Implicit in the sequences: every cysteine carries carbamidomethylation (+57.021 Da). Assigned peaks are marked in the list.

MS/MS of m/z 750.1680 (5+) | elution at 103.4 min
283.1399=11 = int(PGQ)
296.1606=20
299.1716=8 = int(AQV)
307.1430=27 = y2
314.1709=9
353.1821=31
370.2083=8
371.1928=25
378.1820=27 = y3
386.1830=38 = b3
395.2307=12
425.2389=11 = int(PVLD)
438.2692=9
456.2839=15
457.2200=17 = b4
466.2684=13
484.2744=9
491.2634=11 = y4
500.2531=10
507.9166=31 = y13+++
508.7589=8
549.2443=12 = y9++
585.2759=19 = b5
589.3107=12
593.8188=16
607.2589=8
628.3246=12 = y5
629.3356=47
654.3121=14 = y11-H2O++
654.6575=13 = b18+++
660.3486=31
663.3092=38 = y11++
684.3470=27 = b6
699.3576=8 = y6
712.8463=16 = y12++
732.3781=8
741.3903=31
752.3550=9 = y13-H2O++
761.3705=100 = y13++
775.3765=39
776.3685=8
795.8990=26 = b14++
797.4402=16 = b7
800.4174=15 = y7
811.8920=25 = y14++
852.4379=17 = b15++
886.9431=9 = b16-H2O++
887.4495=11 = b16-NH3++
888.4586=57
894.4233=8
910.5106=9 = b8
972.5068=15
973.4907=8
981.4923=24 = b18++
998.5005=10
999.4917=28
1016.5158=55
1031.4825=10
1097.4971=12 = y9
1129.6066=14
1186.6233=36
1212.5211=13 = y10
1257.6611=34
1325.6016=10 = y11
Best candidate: TFHAQVIIM(+15.99)NHPGQISNGYTPVLDCHTAHIACK
Conf.: 0.99
PTMs: oxidation on M9; Formula: C163H252N48O48S3; Calculated mass: 3745.7916 Da; Precursor error: +3.2 ppm; Matched intensity: 50%; Bonds covered: 21 of 32; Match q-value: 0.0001; Protein: Elongation factor 1-alpha (eef-1A.1, P53013); Protein positions: 339-371; Precursor neutral mass: 3745.804 Da

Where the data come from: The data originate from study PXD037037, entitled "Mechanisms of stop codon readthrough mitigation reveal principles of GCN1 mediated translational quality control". The study's record names Caenorhabditis elegans and Homo sapiens. Digested with trypsin. Instrument: Q Exactive HF; fragmentation: HCD.